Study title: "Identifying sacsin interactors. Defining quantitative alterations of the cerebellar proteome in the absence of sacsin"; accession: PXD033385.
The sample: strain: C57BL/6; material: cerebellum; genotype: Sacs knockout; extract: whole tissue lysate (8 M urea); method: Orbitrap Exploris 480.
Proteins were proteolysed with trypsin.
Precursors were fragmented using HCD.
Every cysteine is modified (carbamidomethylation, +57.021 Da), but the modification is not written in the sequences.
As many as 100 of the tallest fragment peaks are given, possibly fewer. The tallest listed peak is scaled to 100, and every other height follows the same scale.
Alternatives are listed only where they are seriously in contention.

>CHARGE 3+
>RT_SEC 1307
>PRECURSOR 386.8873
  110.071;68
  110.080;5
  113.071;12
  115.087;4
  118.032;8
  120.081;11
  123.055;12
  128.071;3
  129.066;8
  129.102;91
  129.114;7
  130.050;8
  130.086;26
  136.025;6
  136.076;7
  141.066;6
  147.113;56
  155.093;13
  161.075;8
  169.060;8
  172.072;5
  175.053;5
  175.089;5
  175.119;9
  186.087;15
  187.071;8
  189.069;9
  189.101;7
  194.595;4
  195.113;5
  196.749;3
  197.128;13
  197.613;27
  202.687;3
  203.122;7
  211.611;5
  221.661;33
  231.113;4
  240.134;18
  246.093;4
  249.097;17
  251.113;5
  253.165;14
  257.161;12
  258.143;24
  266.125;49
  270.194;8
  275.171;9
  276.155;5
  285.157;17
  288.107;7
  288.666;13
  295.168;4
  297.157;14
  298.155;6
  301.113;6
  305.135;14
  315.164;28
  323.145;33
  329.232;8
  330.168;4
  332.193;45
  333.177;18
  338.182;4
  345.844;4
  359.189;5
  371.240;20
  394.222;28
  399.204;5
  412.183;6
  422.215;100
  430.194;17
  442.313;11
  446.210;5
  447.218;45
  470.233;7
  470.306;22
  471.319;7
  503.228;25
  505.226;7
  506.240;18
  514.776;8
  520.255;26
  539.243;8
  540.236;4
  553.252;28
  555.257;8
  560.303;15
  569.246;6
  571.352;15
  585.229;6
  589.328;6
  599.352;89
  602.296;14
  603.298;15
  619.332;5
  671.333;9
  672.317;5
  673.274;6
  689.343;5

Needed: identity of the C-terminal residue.
K, that is, lysine.

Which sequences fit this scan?
IRTVEINGEK, probability 0.99

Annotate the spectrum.
129.102 (y1-H2O); 129.114 (R immonium); 130.086 (y1-NH3); 147.113 (y1); 253.165 (b2-NH3); 258.143 (y2-H2O); 270.194 (b2); 276.155 (y2); 285.157 (internal-ING); 297.157 (y8+++); 301.113 (internal-NGE); 315.164 (y3-H2O); 330.168 (internal-TVE); 333.177 (y3); 371.240 (b3); 430.194 (y4-NH3); 442.313 (a4); 447.218 (y4); 470.306 (b4); 514.776 (y9-NH3++); 560.303 (y5); 571.352 (a5); 599.352 (b5); 671.333 (y6-H2O); 672.317 (y6-NH3); 689.343 (y6)